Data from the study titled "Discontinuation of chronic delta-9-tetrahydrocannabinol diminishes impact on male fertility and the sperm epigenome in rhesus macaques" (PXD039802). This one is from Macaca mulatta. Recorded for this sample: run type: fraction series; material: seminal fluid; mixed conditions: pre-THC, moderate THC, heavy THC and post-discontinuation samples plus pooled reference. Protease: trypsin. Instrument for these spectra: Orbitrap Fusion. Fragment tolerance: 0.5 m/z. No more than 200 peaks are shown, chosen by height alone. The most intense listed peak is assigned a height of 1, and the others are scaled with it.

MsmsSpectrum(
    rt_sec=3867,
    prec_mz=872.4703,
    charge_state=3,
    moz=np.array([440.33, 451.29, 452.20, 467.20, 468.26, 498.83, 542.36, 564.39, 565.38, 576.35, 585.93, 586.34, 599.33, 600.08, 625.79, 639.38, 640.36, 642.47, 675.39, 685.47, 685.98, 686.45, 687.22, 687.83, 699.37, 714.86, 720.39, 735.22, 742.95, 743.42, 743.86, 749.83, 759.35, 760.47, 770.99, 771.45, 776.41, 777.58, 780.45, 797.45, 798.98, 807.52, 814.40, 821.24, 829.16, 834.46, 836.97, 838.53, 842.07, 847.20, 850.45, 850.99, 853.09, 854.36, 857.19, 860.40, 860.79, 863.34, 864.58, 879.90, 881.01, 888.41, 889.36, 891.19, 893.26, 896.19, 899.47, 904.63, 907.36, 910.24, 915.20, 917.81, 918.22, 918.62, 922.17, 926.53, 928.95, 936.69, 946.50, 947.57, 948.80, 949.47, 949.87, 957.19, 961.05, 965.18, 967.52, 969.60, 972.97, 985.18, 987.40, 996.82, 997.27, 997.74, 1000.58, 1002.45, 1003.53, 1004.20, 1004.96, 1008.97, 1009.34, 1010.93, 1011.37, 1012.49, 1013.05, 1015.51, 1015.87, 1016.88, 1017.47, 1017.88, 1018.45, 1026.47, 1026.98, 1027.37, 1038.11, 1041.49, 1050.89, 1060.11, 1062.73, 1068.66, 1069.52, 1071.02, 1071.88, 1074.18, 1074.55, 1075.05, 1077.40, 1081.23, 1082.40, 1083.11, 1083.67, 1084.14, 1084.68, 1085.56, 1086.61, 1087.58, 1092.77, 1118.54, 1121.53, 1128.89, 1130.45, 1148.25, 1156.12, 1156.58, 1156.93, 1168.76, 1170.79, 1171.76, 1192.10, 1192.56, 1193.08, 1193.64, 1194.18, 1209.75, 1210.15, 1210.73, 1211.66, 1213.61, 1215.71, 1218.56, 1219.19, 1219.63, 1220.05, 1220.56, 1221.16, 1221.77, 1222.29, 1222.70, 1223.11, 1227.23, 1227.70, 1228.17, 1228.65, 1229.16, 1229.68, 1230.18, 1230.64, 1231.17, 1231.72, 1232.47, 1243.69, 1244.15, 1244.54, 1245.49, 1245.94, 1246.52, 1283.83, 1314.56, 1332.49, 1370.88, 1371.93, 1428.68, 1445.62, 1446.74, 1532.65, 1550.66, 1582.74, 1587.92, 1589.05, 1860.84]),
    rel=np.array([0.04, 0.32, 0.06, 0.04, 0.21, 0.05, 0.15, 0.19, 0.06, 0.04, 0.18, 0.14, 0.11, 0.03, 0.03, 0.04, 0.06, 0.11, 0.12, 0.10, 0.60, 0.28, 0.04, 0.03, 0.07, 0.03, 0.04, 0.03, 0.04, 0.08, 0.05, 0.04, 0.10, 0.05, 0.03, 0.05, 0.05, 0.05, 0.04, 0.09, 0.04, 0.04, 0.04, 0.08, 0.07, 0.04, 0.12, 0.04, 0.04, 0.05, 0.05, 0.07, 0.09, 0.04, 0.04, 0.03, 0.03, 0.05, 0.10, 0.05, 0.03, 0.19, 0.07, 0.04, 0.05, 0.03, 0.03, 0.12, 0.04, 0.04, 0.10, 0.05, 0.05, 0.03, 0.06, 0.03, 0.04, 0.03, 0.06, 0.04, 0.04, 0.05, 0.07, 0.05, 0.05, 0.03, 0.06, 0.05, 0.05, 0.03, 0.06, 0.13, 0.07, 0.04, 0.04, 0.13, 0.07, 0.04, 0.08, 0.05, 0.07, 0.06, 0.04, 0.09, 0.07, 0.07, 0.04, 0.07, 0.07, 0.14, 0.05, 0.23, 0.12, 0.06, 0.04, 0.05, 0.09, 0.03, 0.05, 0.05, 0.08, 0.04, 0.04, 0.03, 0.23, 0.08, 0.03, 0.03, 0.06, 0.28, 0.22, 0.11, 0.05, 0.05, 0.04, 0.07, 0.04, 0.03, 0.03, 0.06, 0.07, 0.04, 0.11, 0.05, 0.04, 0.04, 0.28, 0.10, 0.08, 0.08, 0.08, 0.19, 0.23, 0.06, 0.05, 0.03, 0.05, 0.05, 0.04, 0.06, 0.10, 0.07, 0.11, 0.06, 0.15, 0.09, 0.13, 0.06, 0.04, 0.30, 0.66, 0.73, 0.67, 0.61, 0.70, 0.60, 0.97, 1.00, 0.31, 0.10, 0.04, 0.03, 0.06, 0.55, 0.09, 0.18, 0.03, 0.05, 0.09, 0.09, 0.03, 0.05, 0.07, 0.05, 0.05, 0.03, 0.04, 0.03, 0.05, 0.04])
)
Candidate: (tmtpro)-YMC(cam)ENQDSISSK(tmtpro)LK(tmtpro), 0.99
Chemical formula: C94[13C]21H190N22[15N]6O35S2 | Precursor mass error: -1.0 ppm | Matched intensity: 24% | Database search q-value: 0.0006 | Neutral mass: 2614.389 Da
Ions assigned: y1+ = 451.29, y2+ = 564.39, y3+ = 996.82, y4+ = 1083.67, y4++ = 542.36, y5+ = 1170.79, y5++ = 585.93, y6+ = 1283.83, y6++ = 642.47, y7+ = 1370.88, y7++ = 685.98, y8++ = 743.42, y9++ = 807.52, y10++ = 864.58, b1+ = 468.26, b2+ = 599.33, b3+ = 759.35, b4+ = 888.41, b5+ = 1002.45, b6+ = 1130.45, b7+ = 1245.49, b8+ = 1332.49, b9+ = 1445.62, b10+ = 1532.65, b12++ = 1026.47, b13++ = 1083.11, y1+ isotope = 452.20, y2+ isotope = 565.38, b3+ isotope = 760.47, b4+ isotope = 889.36, b5+ isotope = 1003.53, y5+ isotope = 1171.76, y7+ isotope = 1371.93, b9+ isotope = 1446.74